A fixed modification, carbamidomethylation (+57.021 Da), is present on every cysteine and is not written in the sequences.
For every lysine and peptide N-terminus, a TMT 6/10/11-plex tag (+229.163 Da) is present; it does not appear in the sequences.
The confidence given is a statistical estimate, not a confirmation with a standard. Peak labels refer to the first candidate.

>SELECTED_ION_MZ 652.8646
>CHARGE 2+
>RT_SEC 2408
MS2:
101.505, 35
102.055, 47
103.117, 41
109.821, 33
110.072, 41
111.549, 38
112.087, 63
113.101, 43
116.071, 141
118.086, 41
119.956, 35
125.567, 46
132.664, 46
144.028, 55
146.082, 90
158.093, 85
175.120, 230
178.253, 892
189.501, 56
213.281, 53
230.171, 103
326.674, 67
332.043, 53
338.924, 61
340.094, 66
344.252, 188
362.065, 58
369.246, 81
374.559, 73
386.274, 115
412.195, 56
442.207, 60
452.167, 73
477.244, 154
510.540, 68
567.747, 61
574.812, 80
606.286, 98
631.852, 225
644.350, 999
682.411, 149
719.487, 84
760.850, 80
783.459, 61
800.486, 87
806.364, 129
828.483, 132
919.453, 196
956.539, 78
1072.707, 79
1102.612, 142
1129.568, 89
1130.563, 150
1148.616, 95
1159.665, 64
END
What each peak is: 102.06 imm(E), 112.09 imm(R-NH3), 158.09 y1-NH3, 175.12 y1, 230.17 whole tag, 386.27 b1, 477.24 y4, 606.29 y5, 644.35 p-NH3++, 682.41 b4-NH3, 800.49 a5, 806.36 y7, 828.48 b5, 919.45 y8, 956.54 b6
Plausible peptides:
- RIAEEQSSR (0.99)
Modifications: only the fixed ones | Intensity explained: 41% | Bonds covered: 6 of 8 | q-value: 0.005 | Protein's organism: Desulfitobacterium hafniense | Neutral mass: 1303.715 Da | Residues whose order the peaks leave open: A3-E4

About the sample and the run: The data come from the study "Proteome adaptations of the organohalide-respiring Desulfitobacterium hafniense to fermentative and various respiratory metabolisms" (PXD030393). The sample comes from Desulfitobacterium hafniense DCB-2. Enzyme used for proteolysis: trypsin. The fragmentation method was HCD, and the measurements were made on Orbitrap Fusion Lumos.